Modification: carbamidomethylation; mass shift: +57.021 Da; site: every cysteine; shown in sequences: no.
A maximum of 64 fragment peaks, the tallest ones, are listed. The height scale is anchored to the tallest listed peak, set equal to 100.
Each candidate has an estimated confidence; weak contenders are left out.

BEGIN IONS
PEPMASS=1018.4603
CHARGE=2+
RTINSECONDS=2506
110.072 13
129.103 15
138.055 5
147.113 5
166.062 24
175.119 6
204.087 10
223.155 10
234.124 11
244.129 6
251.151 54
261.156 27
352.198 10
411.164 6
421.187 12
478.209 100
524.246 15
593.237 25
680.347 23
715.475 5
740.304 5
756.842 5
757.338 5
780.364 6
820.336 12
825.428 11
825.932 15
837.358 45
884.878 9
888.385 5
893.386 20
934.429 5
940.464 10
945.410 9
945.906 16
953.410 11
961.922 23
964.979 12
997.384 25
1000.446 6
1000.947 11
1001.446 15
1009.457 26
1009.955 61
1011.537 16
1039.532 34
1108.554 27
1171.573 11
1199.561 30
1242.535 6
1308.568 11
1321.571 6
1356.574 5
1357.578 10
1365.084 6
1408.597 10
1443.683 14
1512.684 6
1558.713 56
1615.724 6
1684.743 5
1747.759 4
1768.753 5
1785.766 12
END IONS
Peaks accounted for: 110.072 H immonium; 129.103 y_1-H2O; 147.113 y_1; 223.155 a_2; 244.129 y_2-NH3; 251.151 b_2; 261.156 y_2; 352.198 b_3; 411.164 int. HTGD; 421.187 y_3; 478.209 y_4; 524.246 b_5; 593.237 y_5; 680.347 b_6; 740.304 y_6; 756.842 y_12++; 757.338 y_12++ M+1; 820.336 y_7-NH3; 837.358 y_7; 884.878 y_15-NH3++; 888.385 b_15++; 893.386 y_15++; 940.464 b_8; 945.410 b_16++; 945.906 b_16++ M+1; 953.410 y_16-NH3++; 961.922 y_16++; 997.384 y_8; 1009.457 precursor-H2O++; 1009.955 precursor-NH3++; 1011.537 a_9; 1039.532 b_9; 1171.573 a_10; 1199.561 b_10; 1356.574 y_11; 1443.683 b_12; 1512.684 y_12; 1558.713 b_13; 1615.724 b_14; 1768.753 y_15-NH3; 1785.766 y_15
Candidates, best first:
* IHTGDRPYVCPFDGCNK | secure, 99%
PTMs: only the fixed ones; Matched intensity: 78%; Bonds covered: 14 of 16; Protein match: Transcriptional repressor protein YY1 (YY1, P25490); Measured neutral mass: 2034.906 Da; Stretches of unproven order: G4-D5, P7-Y8

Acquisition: The specimen is from Homo sapiens. Experimental condition: material: bladder tissue; method: LC-MS/MS, Q Exactive HF. The peptides come from proteins digested with trypsin. Ions fragmented via HCD.